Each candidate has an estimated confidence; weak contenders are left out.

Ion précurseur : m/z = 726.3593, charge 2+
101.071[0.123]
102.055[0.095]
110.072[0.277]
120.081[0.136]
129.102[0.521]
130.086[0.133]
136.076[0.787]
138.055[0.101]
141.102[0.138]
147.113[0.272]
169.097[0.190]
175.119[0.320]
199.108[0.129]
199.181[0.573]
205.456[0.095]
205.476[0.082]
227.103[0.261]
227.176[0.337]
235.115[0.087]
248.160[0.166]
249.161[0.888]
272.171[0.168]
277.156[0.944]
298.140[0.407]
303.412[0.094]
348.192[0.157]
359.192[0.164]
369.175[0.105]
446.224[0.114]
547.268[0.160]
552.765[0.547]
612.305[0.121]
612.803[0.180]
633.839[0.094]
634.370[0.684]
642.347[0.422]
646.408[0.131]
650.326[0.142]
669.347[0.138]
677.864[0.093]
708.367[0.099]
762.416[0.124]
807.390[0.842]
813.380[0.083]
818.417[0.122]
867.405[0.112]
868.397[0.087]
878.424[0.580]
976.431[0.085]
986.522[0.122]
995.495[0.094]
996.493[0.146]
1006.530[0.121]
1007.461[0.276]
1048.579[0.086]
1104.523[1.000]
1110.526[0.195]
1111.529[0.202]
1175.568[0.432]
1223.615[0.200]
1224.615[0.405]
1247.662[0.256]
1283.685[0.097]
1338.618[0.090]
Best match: IYAPEAPYTSPDK (high)
Calculated monoisotopic mass: 1450.6980 Da
Matched intensity: 56%
Cleavages seen: 10 of 12
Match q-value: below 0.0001
Source protein: Sister chromatid cohesion protein PDS5 homolog B (PDS5B, Q9NTI5)
Protein's organism: Homo sapiens
Precursor neutral mass: 1450.704 Da
Fragment ions: 102.055 imm(E), 129.102 y1-H2O, 130.086 y1-NH3, 136.076 imm(Y), 141.102 internal-AP-CO, 147.113 y1, 169.097 internal-AP, 199.108 internal-PE-CO, 227.103 internal-PE, 249.161 a2, 277.156 b2, 298.140 internal-APE, 348.192 b3, 359.192 y3, 369.175 internal-APEA, 446.224 y4, 547.268 y5, 552.765 y10++, 807.390 y7, 878.424 y8, 1007.461 y9, 1104.523 y10, 1175.568 y11, 1338.618 y12

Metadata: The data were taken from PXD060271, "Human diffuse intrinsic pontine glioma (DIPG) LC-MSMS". Sample species: Homo sapiens. Digestion was done with trypsin. The instrument in this experiment was Q Exactive HF; ions were fragmented by HCD.